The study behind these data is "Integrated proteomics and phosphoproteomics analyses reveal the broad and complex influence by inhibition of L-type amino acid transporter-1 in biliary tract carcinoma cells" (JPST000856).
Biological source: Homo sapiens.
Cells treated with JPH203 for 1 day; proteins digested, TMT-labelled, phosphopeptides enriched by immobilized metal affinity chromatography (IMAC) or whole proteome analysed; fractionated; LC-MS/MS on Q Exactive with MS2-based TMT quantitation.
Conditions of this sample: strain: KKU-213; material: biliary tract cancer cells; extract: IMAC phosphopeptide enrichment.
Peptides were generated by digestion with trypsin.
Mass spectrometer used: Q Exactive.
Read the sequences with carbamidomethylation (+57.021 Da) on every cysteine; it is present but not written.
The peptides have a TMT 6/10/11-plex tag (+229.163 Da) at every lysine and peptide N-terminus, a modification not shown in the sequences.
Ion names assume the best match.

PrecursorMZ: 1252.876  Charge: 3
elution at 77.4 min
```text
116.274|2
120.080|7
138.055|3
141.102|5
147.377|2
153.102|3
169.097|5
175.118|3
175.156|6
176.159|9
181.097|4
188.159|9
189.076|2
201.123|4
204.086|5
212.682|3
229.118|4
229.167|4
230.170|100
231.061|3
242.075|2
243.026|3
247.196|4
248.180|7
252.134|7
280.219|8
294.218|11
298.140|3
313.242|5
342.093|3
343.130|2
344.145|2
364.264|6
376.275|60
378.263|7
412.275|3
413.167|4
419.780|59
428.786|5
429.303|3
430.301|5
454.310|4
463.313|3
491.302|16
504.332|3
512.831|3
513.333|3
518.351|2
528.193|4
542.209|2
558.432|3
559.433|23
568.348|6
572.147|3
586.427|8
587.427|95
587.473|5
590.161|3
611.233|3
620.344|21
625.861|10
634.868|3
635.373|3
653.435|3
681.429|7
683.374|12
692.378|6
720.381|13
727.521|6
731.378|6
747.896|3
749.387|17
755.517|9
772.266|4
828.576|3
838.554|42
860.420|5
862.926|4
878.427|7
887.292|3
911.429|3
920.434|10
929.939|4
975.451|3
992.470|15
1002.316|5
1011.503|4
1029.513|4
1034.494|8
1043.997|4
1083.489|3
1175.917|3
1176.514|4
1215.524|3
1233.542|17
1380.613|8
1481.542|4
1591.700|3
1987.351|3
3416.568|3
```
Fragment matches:
ion	m/z
y1	376.28
y2	491.30
y3	620.34
y4	749.39
y5	878.43
y6	992.47
b1	587.43
b1²⁺	294.22
b3	755.52
b3²⁺	378.26
y4-H2O	731.38
y5-H2O	860.42
y6-NH3	975.45
y8-H3PO4	1176.51
y9-H3PO4	1233.54
y10-H3PO4	1380.61
b4-H3PO4	838.55
b4-H3PO4²⁺	419.78
b7-H3PO4²⁺	568.35
b8-H3PO4²⁺	625.86
b9-H3PO4²⁺	683.37
b10-H3PO4²⁺	747.90
b12-H3PO4²⁺	862.93
b13-H3PO4²⁺	920.43
b15-H3PO4²⁺	1034.49
a1	559.43
a3	727.52
PA-CO internal	141.10
PA internal	169.10
DI-CO internal	201.12
DI internal	229.12
DD internal	231.06
PAE internal	298.14
DDI internal	344.15
PAED internal	413.17
PAEDD internal	528.19
imm. F	120.08
intact tag	230.17
Sequence: KPAT[Phospho]PAEDDEDDDIDLFGS[Phospho]DNEEEDK, probability 0.99
Elemental formula: C143[13C]12H239N32[15N]3O68P2 | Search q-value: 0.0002 | Source protein: Elongation factor 1-delta (EEF1D, P29692) | Residues: 144-169 | Residues the ladder does not order: P2-A3, T4-D20